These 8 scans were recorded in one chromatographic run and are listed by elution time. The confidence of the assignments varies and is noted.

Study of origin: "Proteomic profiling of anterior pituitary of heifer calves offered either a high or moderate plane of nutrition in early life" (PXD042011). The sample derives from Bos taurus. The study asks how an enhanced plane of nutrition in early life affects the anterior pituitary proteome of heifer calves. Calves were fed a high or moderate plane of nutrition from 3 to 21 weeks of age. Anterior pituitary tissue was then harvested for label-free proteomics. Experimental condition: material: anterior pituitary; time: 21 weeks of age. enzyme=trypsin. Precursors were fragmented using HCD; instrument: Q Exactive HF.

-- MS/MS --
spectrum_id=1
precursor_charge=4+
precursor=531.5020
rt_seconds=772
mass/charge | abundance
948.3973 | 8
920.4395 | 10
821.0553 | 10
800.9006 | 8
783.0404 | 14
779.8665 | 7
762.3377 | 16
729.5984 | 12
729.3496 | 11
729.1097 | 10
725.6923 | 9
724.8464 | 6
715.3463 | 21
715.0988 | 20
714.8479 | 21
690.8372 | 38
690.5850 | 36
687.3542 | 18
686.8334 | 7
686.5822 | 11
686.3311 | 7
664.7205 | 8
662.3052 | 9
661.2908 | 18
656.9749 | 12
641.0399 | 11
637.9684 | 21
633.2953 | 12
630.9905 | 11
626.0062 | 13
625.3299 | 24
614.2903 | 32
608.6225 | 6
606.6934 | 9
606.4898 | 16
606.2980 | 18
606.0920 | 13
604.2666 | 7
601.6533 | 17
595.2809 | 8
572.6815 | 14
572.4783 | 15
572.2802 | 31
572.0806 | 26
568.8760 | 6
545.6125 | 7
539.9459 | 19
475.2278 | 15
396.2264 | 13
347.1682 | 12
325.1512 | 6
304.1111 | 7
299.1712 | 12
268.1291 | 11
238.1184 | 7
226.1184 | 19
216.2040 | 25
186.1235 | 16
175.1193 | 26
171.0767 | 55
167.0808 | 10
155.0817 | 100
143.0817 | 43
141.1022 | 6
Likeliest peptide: GPAGPQGPRGDK[+57.0215]GETGEQGDR
Probability correct: 0.50
Competing matches: [+57.0215]-GPAGPQGPRGDKGETGEQGDR [0.05]; GPAGPQGPRGDKGE[+57.0215]TGEQGDR [0.05]; GPAGPQGPRGD[+57.0215]KGETGEQGDR [0.05]; another sequence or form [0.35]
Precursor neutral mass: 2121.979 Da
Explained peaks (best match):
155.0817,b2
614.2903,y17³⁺
175.1193,y1
226.1184,b3
661.2908,y6
762.3377,y7
475.2278,y4
347.1682,y3
633.2953,y18³⁺
656.9749,y19³⁺
948.3973,y9
238.1184,y4²⁺
779.8665,y14²⁺
604.2666,y5

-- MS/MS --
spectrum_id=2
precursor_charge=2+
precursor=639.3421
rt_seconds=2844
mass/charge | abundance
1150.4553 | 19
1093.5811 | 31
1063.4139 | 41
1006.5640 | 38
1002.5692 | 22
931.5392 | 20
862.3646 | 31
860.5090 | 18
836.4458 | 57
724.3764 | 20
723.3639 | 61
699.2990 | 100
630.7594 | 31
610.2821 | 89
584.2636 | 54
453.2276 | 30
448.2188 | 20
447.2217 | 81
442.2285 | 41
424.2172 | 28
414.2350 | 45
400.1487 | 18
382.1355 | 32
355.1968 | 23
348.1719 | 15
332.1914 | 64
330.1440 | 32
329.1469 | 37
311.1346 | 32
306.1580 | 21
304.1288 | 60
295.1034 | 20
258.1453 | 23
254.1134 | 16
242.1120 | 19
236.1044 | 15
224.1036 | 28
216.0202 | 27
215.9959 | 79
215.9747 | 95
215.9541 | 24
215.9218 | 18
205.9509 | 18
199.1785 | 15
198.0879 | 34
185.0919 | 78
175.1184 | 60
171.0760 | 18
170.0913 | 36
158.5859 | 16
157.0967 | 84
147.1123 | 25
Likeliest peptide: SPSGLLLYN[+0.9840]GQK
Probability correct: 0.99
Elemental formula: C57H92N14O19; Organism: Bos taurus; Precursor neutral mass: 1276.670 Da
Explained peaks:
610.2821,y5
157.0967,a2
447.2217,y4
185.0919,b2
332.1914,y3
723.3639,y6
836.4458,y7
414.2350,a5
442.2285,b5
1006.5640,y9
329.1469,b4
311.1346,b4-H2O
1093.5811,y10
224.1036,int PSG-H2O
424.2172,b5-H2O
147.1123,y1
258.1453,y2-NH3
355.1968,int PSGL
242.1120,int PSG
254.1134,b3-H2O

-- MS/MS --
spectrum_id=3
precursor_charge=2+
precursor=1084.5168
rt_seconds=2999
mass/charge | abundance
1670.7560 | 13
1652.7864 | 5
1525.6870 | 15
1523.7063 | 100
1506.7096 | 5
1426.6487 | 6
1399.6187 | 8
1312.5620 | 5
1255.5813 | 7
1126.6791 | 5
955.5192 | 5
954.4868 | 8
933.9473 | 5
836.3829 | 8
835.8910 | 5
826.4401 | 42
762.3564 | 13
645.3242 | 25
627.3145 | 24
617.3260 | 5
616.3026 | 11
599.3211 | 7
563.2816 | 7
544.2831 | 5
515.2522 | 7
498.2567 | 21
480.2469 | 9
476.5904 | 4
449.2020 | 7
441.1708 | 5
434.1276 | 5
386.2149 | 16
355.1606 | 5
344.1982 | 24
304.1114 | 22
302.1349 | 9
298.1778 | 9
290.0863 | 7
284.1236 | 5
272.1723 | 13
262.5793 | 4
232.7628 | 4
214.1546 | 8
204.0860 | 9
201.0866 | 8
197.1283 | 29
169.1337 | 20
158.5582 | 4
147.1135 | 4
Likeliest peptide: AETPVFPGNGDEQPLTENPR
Probability correct: 0.99
Elemental formula: C93H142N26O34; Precursor neutral mass: 2167.019 Da; Specificity: one end was not made by the enzyme
Explained peaks:
1523.7063,y14
826.4401,y7
197.1283,int PV
645.3242,b6
627.3145,b6-H2O
344.1982,int PVF
498.2567,b5
169.1337,int PV-CO
386.2149,y3
1670.7560,y15
762.3564,y14²⁺
272.1723,y2
616.3026,y5
480.2469,b5-H2O
302.1349,b3
298.1778,int TPV
201.0866,b2
954.4868,y8
1255.5813,y11
515.2522,y4
1426.6487,y13
933.9473,y17²⁺
835.8910,y15²⁺
1652.7864,y15-H2O
355.1606,int EQP
284.1236,b3-H2O
441.1708,int PGNGD
617.3260,a6

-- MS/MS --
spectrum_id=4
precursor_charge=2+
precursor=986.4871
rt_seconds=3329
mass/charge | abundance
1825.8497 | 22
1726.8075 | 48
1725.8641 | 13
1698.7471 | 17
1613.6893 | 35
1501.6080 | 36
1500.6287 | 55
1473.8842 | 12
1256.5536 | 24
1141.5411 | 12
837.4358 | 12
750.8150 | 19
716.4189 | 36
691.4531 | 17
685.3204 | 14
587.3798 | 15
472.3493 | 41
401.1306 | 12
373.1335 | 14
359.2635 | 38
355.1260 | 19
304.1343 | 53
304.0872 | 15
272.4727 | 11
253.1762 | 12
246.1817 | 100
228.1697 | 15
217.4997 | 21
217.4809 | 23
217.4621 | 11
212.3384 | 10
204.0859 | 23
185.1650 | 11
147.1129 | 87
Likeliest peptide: SDDT[-18.0106]PNRPYLDEDLLVK
Probability correct: 0.20
Competing matches: SD[-18.0106]DTPNRPYLDEDLLVK [0.20]; SDD[-18.0106]TPNRPYLDEDLLVK [0.20]; S[-18.0106]DDTPNRPYLDEDLLVK [0.20]; another sequence or form [0.20]
Organism: Bos taurus; Precursor neutral mass: 1970.960 Da
Explained peaks (best match):
246.1817,y2
147.1129,y1
1500.6287,b13
1726.8075,b15
472.3493,y4
359.2635,y3
716.4189,y6
1613.6893,b14
1256.5536,b11
1825.8497,b16
750.8150,b13²⁺
228.1697,y2-H2O
587.3798,y5
373.1335,a4
1141.5411,b10
401.1306,b4

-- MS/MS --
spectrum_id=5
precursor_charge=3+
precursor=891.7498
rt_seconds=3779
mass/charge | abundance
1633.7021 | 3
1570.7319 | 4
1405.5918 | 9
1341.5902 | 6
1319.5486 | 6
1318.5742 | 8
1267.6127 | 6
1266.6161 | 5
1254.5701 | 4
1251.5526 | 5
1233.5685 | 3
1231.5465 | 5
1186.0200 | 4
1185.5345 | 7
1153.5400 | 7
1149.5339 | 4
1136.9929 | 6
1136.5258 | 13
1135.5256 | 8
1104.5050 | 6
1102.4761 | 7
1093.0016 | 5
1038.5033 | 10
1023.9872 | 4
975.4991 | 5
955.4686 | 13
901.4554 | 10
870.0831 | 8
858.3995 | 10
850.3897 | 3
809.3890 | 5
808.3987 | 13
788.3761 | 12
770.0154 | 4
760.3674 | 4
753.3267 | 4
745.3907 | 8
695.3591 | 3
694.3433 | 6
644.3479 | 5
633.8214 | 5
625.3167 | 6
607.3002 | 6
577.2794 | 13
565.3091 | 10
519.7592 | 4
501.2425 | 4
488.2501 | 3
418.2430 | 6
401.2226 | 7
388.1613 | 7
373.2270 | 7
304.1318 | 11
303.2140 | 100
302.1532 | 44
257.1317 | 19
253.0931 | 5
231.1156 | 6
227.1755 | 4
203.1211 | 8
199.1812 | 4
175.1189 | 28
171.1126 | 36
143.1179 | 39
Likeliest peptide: AVMVSHYIHDLSSEM[+15.9949]FNEFDKR at M+2
Probability correct: 0.99
Elemental formula: C117H175N31O37S2; Precursor neutral mass: 2672.228 Da (M+2 peak)
Explained peaks:
303.2140,y2
302.1532,b3
143.1179,a2
171.1126,b2
175.1189,y1
955.4686,y7
577.2794,b10²⁺
808.3987,y6
1136.5258,b10-H2O isotope
788.3761,b7
565.3091,y4
901.4554,b8
1038.5033,b9
1405.5918,y11
203.1211,int VM-CO
1135.5256,b10-H2O
1318.5742,y10
373.2270,a4
1185.5345,y19²⁺
388.1613,int SHY
401.2226,b4
1153.5400,b10
625.3167,b6
418.2430,y3
231.1156,int VM
1267.6127,b11 isotope
607.3002,b6-H2O
694.3433,y5
1231.5465,y9
1266.6161,b11
253.0931,int HD
633.8214,b11²⁺
501.2425,int SHYI
1254.5701,y10-CH4SO
519.7592,b9²⁺
1633.7021,y13
488.2501,b5

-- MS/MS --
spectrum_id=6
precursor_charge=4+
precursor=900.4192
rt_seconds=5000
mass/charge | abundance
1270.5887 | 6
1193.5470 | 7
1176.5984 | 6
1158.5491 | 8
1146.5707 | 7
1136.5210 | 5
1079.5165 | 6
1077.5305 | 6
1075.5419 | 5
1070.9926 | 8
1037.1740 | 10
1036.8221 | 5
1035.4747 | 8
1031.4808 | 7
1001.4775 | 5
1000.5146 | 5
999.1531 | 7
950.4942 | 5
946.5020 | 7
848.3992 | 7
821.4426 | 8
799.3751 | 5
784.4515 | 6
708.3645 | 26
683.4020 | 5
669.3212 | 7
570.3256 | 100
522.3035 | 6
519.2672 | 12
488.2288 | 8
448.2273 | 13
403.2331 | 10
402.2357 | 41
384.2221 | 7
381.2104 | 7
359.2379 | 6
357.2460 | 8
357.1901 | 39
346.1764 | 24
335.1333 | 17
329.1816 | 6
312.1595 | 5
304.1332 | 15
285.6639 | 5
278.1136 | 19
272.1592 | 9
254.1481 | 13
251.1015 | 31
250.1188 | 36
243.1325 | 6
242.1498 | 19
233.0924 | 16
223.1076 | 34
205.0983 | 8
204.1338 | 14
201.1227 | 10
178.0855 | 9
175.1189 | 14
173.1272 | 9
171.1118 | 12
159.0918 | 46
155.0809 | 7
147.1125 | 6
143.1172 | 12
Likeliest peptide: AVWMPDVEN[+0.9840]RQMAYENLNDKDQELGEYLAR
Probability correct: 0.60
Competing matches: AVWMPDVENRQ[+0.9840]MAYENLNDKDQELGEYLAR [0.15]; another sequence or form [0.25]
Precursor neutral mass: 3597.648 Da
Explained peaks (best match):
159.0918,imm W
357.1901,b3
708.3645,y6
346.1764,y6-NH3²⁺
175.1189,y1
143.1172,a2
171.1118,b2
1070.9926,y18²⁺
488.2288,b4
821.4426,y7
1035.4747,y17²⁺
522.3035,y4
359.2379,y3
799.3751,b7
1136.5210,y19²⁺
950.4942,y8

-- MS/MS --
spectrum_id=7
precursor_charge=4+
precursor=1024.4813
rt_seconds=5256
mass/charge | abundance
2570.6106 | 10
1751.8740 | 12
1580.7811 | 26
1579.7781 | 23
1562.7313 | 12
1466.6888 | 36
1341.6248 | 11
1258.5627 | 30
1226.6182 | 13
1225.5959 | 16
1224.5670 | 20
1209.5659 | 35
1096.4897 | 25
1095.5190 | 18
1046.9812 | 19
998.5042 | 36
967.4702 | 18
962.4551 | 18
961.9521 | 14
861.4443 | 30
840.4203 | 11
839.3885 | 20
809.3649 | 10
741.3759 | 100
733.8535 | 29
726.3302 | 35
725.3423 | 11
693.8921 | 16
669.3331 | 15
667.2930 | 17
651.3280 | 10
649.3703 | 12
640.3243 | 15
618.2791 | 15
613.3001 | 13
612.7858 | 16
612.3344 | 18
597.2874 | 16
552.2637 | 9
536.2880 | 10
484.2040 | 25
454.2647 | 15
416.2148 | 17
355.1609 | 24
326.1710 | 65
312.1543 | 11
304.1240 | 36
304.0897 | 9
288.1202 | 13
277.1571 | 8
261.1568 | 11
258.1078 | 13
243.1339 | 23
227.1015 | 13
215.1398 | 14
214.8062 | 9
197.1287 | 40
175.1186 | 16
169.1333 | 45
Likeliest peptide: QWEVTQAM[+15.9949]QNTMVELHTC[+57.0215]LQALELGAAE[+57.0215]KEEDYR
Probability correct: 0.15
Competing matches: QWEVTQAMQNTM[+15.9949]VELHTC[+57.0215]LQALELGAAE[+57.0215]KEEDYR [0.10]; QW[+15.9949]EVTQAMQNTMVELHTC[+57.0215]LQALELGAAE[+57.0215]KEEDYR [0.05]; QWEVTQAM[+15.9949]QNTMVELHTC[+57.0215]LQALELGAAEK[+57.0215]EEDYR [0.05]; another sequence or form [0.65]
Precursor neutral mass: 4093.896 Da
Explained peaks (best match):
1466.6888,y12
1258.5627,b21²⁺
733.8535,y12²⁺
1580.7811,y13 isotope
1096.4897,y8
1579.7781,y13
839.3885,y6
1224.5670,y10
612.7858,y10²⁺
175.1186,y1
669.3331,y11²⁺
1562.7313,y13-NH3
725.3423,y12-NH3²⁺

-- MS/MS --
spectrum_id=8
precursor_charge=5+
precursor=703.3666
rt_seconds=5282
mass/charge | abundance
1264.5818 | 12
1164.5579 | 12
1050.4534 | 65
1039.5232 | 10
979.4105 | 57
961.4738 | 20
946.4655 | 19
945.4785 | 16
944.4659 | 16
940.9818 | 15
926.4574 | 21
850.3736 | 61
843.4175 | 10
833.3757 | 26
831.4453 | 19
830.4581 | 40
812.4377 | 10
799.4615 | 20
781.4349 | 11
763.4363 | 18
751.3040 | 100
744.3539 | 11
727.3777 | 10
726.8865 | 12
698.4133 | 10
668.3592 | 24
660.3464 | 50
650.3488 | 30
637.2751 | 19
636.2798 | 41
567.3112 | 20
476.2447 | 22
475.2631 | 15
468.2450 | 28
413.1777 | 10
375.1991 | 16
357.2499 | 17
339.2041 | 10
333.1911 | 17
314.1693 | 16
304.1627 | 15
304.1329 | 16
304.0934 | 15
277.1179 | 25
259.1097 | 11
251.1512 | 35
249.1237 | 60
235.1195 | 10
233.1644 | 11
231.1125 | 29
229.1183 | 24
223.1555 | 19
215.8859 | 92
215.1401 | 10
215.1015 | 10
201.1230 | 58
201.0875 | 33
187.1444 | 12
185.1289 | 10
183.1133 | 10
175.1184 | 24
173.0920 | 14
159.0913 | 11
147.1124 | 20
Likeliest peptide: HLFTGPILSGHQDVFNKPTLNSFMGLGQAAWK at M+1
Probability correct: 0.60
Competing matches: another sequence or form [0.40]
Precursor neutral mass: 3511.797 Da (M+1 peak)
Explained peaks:
660.3464,y6
830.4581,y8
251.1512,b2
147.1124,y1
961.4738,y9
223.1555,a2
333.1911,y2
944.4659,y9-NH3
475.2631,y4
159.0913,imm W